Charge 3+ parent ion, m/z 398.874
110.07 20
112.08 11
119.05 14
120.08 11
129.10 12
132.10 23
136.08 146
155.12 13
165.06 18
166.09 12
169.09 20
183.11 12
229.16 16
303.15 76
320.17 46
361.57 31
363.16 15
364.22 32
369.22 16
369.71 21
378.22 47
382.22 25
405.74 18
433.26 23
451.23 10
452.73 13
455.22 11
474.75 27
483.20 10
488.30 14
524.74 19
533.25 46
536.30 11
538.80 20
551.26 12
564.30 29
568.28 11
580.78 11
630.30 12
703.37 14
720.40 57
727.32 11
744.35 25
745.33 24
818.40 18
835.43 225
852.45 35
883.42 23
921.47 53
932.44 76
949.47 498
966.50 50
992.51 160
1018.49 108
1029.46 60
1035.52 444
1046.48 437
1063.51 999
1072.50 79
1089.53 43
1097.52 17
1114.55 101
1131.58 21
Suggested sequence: YRLMRDNNL (0.99)
Elemental formula: C50H83N17O15S
Calculated mass: 1193.5975 Da
Intensity explained: 71%
Cleavages seen: 7 of 8
Residues the ladder does not order: Y1-R2
Interpreted peaks:
132.10: y1+
320.17: b2+
433.26: b3+
564.30: b4+
720.40: b5+
835.43: b6+
949.47: b7+
1063.51: b8+
744.35: y6-H2O+
745.33: y6-NH3+
303.15: b2-NH3+
703.37: b5-NH3+
818.40: b6-NH3+
932.44: b7-NH3+
1046.48: b8-NH3+
536.30: a4+
921.47: a7+
1035.52: a8+
136.08: imm. Y

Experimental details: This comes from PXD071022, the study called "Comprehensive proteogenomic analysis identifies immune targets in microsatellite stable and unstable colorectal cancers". organism=Homo sapiens. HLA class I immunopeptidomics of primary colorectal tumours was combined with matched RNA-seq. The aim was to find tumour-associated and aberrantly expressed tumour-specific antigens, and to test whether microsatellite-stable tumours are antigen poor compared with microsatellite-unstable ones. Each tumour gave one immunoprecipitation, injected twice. Conditions of this sample: material: primary tumor tissue (colon); clinical group: colorectal adenocarcinoma; extract: HLA class I peptides (W6/32 immunoprecipitation). The workflow contained no protease digestion step. Data acquired on Orbitrap Ascend.